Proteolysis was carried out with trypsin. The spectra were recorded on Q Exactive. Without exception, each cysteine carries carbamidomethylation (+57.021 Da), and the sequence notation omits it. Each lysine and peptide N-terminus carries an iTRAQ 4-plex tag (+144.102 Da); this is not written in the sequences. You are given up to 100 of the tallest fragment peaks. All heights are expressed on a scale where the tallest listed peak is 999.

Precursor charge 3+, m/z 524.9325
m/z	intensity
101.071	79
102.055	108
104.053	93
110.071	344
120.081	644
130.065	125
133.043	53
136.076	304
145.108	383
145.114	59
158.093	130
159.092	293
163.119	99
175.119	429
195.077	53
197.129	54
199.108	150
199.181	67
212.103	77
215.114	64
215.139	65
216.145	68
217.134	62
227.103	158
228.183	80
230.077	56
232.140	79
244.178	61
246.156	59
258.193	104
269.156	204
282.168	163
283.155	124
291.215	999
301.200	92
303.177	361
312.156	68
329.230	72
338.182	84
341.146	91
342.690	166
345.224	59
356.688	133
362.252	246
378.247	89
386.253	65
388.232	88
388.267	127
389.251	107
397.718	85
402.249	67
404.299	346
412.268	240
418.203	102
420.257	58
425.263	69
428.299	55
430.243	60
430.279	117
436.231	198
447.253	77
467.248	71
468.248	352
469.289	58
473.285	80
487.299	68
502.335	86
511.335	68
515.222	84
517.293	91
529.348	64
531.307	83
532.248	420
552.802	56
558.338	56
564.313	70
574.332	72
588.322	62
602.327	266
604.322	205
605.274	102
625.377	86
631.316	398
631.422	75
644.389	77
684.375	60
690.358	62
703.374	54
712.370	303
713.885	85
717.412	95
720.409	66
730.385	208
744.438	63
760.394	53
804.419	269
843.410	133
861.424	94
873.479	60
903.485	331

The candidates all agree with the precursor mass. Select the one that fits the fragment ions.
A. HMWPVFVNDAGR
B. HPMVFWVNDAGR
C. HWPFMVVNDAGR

Candidate C.

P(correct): 0.99
Peak assignments:
104.053 immonium M
110.071 immonium H
120.081 immonium F
145.108 cleaved tag
158.093 y1-NH3+
159.092 immonium W
175.119 y1+
215.114 y2-NH3+
232.140 y2+
282.168 b1+
283.155 b3++
303.177 y3+
356.688 b4++
418.203 y4+
468.248 b2+
515.222 y5-NH3+
532.248 y5+
631.316 y6+
684.375 a4+
712.370 b4+
730.385 y7+
843.410 b5+
861.424 y8+